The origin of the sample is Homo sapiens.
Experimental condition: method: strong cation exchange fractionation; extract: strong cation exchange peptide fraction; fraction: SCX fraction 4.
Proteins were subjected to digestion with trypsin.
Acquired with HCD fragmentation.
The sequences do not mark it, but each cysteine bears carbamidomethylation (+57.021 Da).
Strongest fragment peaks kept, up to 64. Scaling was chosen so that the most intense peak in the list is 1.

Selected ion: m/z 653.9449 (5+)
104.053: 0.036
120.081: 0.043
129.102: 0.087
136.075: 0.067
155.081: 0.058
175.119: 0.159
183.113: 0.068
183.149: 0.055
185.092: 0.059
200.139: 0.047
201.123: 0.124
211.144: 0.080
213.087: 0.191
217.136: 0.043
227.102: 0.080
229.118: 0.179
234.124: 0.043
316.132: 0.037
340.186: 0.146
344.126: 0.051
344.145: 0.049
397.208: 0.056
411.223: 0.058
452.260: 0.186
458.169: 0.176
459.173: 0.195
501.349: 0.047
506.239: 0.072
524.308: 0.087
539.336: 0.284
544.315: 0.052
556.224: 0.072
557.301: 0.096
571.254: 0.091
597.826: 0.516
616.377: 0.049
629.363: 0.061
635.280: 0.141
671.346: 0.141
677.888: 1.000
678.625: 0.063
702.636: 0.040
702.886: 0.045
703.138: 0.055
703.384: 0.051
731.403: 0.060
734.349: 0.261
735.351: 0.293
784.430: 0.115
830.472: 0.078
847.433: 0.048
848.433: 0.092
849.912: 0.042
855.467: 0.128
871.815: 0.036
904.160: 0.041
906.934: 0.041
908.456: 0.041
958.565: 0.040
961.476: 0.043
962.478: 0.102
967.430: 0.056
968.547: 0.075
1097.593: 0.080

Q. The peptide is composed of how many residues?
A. Residue count: 29.

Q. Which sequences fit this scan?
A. LDDDPPPSTLLKDYQNVPGIEKVDDVVKR
ID confidence: 99%

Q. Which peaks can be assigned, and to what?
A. 136.08 [Y immonium]; 175.12 [y1]; 201.12 [a2]; 229.12 [b2]; 344.15 [b3]; 397.21 [int PGIE]; 452.26 [y12+++]; 459.17 [b4]; 501.35 [y4]; 556.22 [b5]; 616.38 [y5]; 629.36 [y11++]; 677.89 [y12++]; 731.40 [y6]; 830.47 [y7]; 849.91 [b15++]; 871.82 [y23+++]; 904.16 [y24+++]; 906.93 [b16++]; 958.57 [y8]

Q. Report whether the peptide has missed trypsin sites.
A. No cut occurred after K12, K22 and K28, so the count is 3.

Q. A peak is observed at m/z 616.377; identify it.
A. m/z 616.377, ion y5, the last 5 residues (DVVKR), charge 1+.